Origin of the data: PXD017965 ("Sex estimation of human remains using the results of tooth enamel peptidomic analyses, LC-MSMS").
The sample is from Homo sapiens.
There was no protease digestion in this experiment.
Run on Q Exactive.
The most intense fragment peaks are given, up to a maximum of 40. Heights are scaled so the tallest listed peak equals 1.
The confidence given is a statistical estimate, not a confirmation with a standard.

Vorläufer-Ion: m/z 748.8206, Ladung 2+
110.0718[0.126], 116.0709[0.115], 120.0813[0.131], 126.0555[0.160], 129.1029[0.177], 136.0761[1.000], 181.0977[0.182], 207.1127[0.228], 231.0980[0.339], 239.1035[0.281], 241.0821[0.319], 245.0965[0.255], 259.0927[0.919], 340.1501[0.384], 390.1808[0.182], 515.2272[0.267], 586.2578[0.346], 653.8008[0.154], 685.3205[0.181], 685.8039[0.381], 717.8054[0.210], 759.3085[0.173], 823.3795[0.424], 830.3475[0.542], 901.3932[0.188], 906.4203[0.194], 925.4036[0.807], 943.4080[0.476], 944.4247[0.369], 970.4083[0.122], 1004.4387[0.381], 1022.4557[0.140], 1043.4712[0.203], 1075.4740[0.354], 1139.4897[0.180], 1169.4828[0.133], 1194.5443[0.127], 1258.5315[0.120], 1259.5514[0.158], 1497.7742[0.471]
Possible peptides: {"EEVAGGREDPM[Oxidation]AYG": "good"}
Mods: oxidation on M11; Mass error: +1.2 ppm; Cleavages seen: 4 of 13; Order not fixed by the main ion series: A4-D9, P10-A12, Y13-G14
Labelled peaks: y2 +YG (239.1035) | y11 (1139.4897) | b2 +EE (259.0927) | b9 (943.4080) | b12 +PM[Oxidation]A (1258.5315) | y10-CH4SO (1004.4387) | y11-CH4SO (1075.4740) | b2-H2O (241.0821) | b3-H2O (340.1501) | b9-H2O (925.4036) | b10-H2O (1022.4557) | b11-H2O (1169.4828) | b12-CH4SO (1194.5443) | a2 (231.0980) | PM[Oxidation] internal (245.0965) | imm(Y) (136.0761)